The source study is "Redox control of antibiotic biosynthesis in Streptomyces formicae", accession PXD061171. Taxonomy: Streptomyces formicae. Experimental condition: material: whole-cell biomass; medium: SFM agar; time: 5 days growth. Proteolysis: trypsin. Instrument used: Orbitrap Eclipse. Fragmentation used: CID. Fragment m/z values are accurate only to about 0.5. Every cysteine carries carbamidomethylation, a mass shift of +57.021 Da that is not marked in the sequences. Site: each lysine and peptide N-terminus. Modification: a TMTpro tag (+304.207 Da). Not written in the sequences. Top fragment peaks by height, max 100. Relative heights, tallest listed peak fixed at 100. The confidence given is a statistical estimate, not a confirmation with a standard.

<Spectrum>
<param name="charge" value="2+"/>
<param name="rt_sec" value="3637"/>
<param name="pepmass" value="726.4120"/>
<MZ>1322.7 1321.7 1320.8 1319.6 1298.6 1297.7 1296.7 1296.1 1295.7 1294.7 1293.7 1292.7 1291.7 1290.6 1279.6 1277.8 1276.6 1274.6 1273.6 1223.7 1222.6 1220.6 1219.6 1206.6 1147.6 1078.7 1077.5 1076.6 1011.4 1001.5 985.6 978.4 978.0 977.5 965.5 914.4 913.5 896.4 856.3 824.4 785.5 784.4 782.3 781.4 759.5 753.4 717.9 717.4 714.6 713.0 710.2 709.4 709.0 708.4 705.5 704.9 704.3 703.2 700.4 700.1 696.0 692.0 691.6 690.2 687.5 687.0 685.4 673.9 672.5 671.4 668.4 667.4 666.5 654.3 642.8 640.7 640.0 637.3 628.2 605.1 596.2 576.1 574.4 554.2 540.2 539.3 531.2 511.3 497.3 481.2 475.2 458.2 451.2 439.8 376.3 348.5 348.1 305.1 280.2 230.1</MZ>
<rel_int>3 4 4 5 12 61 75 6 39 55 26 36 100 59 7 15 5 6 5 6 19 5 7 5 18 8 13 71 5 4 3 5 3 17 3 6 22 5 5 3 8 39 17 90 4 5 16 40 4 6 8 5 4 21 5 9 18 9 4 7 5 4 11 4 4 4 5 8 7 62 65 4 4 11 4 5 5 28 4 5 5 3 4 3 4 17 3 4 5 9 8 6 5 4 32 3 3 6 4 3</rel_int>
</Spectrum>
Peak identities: y4 475.2 | y5 +V 574.4 | y6 +P 671.4 | y7 +I 784.4 | y8 +E 913.5 | y9 +Y 1076.6 | b1 +A 376.3 | b2 +Y 539.3 | b3 +E 668.4 | b4 +I 781.4 | b6 +PV 977.5 | b8 +TQ 1206.6 | b9 +A 1277.8 | y4-NH3 458.2 | y6-NH3 654.3 | a1 348.1 | a2 511.3 | a4 753.4 | prec-H2O++ 717.4 | b2 isotope 540.2 | y6 isotope 672.5 | b4 isotope 782.3 | y7 isotope 785.5 | y8 isotope 914.4 | y9 isotope 1077.5
Peptide matches:
1) AYEIPVTQAR [0.99]
Elemental formula: C59[13C]7H107N15[15N]2O19
Monoisotopic mass: 1450.8105 Da
Cleavages seen: 8 of 9
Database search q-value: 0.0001
Order taken from the database: T7-Q8